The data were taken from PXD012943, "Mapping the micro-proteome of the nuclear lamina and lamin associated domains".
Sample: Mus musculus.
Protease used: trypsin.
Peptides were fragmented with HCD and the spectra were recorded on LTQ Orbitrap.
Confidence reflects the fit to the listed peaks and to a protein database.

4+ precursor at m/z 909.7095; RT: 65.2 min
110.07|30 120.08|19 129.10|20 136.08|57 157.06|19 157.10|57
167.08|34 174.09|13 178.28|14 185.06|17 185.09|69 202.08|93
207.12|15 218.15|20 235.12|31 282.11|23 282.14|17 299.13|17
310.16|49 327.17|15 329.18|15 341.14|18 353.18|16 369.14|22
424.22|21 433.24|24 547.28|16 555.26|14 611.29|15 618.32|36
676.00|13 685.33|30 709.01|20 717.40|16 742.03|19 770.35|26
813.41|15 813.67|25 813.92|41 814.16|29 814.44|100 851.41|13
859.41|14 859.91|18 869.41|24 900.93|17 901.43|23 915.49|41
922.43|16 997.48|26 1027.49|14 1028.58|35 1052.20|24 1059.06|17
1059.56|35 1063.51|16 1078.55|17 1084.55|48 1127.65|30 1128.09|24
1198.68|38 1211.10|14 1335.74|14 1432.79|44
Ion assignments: 218.15 (y2 +AK); 433.24 (y4 +SQ); 547.28 (y5 +N); 618.32 (y6 +A); 717.40 (y7 +V); 814.44 (y8 +P); 915.49 (y9 +T); 1028.58 (y10 +L); 1127.65 (y11 +V); 1198.68 (y12 +A); 1335.74 (y13 +H); 1432.79 (y14 +P); 1059.06 (y19^2); 202.08 (b2 +SN); 299.13 (b3 +P); 129.10 (y1-18); 329.18 (y3-17); 185.06 (b2-17); 282.11 (b3-17); 369.14 (b4-17); 174.09 (a2); 282.14 (internal PSP); 327.17 (internal PSAA); 353.18 (internal PPSA); 424.22 (internal PPSAA); 555.26 (internal PPSAAM); 110.07 (imm. H); 1059.56 (y19^2 iso1)
Possible identities:
1. SNPSPPSAAMGSAVQHSAAK[Biotin]TPHAVLTPVANSQAK [very low]